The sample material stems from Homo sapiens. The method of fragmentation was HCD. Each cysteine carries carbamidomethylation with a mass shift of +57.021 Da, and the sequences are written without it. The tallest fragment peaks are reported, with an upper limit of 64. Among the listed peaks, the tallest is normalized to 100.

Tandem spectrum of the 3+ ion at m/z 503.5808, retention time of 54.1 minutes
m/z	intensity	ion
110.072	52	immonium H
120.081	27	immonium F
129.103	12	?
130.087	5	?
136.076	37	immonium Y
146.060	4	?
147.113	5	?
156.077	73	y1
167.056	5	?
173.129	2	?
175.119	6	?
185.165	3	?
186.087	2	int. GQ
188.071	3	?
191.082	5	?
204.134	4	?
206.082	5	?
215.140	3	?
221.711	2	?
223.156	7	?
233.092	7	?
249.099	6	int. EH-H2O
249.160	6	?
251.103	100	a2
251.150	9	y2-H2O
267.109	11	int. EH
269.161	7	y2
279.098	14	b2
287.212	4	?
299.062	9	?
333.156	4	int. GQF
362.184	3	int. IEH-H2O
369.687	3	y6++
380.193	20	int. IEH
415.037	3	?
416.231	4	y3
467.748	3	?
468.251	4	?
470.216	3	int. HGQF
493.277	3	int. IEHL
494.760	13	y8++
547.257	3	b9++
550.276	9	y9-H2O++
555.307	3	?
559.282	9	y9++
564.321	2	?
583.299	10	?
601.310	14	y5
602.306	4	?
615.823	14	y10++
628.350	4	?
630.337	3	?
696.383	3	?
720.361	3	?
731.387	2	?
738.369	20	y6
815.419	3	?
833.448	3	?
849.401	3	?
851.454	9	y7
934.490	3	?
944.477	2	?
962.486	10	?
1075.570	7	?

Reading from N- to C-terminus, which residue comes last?
H, that is, histidine.

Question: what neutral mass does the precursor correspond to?
Taking the proton mass 1.00728 off the m/z and then multiplying by 3 gives 1507.721 Da.

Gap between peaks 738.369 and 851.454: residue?
The difference is 113.085, which corresponds to leucine or isoleucine (L/I), residue mass 113.084.

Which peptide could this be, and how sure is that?
DYIEHLHGQFLH 99%

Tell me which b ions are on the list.
b2 and b9.

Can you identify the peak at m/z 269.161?
The m/z 269.161 peak is y2, meaning the last 2 residues (LH), charge 1+.

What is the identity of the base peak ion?
m/z 251.103 is assigned as a2, that is, the first 2 residues (DY), charge 1+, minus CO.